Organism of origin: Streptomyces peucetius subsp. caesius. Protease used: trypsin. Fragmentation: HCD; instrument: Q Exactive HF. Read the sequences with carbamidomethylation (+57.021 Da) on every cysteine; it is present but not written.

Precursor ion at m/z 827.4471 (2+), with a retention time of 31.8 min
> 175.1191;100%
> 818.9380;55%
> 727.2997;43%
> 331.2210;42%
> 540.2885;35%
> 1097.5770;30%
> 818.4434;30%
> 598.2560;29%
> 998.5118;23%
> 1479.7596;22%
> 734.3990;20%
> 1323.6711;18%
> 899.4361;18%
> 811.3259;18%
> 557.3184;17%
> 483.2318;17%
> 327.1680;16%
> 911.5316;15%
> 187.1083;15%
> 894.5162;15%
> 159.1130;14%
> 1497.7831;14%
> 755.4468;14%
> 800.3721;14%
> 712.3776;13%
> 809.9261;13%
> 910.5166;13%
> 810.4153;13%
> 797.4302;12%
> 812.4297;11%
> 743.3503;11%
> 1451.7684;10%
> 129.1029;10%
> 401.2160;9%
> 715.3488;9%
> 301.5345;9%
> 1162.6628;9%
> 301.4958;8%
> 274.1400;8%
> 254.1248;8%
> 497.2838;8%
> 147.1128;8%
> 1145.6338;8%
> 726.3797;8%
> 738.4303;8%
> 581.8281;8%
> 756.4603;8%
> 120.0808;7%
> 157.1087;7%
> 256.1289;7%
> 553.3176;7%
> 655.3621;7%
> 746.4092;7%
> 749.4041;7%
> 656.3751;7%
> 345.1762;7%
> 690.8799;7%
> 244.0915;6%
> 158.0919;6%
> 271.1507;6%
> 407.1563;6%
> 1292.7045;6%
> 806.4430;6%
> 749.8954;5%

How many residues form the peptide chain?
Peptide length = 16 residues.

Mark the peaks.
175.12 [y1 +R]; 331.22 [y2 +R]; 557.32 [y4 +PE]; 755.45 [y6 +VV]; 553.32 [y10++]; 581.83 [y11++ +G]; 655.36 [y12++ +F]; 690.88 [y13++ +A]; 734.40 [y14++ +S]; 187.11 [b2 +SV]; 274.14 [b3 +S]; 345.18 [b4 +A]; 743.35 [b8]; 800.37 [b9 +G]; 899.44 [b10 +V]; 998.51 [b11 +V]; 1097.58 [b12 +V]; 1323.67 [b14 +PE]; 1479.76 [b15 +R]; 157.11 [y1-H2O]; 158.09 [y1-NH3]; 540.29 [y4-NH3]; 738.43 [y6-NH3]; 894.52 [y8-NH3]; 1145.63 [y11-NH3]; 1292.70 [y12-NH3]; 256.13 [b3-H2O]; 327.17 [b4-H2O]; 159.11 [a2]; 818.44 [prec-H2O++]; 818.94 [prec-NH3++]; 120.08 [imm. F]

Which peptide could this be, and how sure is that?
SVSAFGGHGVVVPERR
Reliability: 0.99

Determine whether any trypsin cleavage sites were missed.
Missed after R15; count 1.